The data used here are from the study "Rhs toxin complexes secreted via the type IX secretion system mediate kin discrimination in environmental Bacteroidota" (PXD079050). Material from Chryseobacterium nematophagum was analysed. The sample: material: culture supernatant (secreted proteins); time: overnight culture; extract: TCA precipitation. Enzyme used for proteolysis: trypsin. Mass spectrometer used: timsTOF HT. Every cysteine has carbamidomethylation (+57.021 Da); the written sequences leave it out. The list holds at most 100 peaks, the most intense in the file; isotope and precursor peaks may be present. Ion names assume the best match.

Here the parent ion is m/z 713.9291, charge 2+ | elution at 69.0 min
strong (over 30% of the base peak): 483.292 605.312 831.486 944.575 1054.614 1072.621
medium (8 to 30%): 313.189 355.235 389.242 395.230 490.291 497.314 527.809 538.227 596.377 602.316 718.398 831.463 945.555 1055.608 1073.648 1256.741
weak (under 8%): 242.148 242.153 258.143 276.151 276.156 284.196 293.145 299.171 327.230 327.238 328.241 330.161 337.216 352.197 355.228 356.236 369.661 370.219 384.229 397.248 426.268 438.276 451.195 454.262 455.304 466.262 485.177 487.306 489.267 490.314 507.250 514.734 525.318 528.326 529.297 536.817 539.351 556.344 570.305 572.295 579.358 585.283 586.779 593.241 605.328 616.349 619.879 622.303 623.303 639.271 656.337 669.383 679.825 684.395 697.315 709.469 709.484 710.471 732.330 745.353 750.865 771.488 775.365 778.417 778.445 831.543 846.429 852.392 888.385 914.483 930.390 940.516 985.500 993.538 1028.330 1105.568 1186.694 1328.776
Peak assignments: 276.156 is y2+ +EK | 389.242 is y3+ +L | 490.291 is y4+ +T | 605.312 is y5+ +D | 718.398 is y6+ +I | 831.486 is y7+ +I | 944.575 is y8+ +I | 1072.621 is y9+ +Q | 536.817 is y9++ | 1256.741 is y11+ +AI | 242.148 is b3+ +VAA | 355.235 is b4+ +I | 483.292 is b5+ +Q | 596.377 is b6+ +I | 709.469 is b7+ +I | 258.143 is y2-H2O+ | 1054.614 is y9-H2O+ | 527.809 is y9-H2O++ | 619.879 is y11-H2O++ | 466.262 is b5-NH3+ | 579.358 is b6-NH3+ | 327.238 is a4+ | 242.153 is int. IQ | 313.189 is int. AIQ | 710.471 is b7+ iso1 | 1055.608 is y9-H2O+ iso1
Assignment: VAAIQIIIDTLEK
Posterior probability: 0.99
Calculated mass: 1425.8443 Da
Matched intensity: 61%
Neutral mass: 1425.844 Da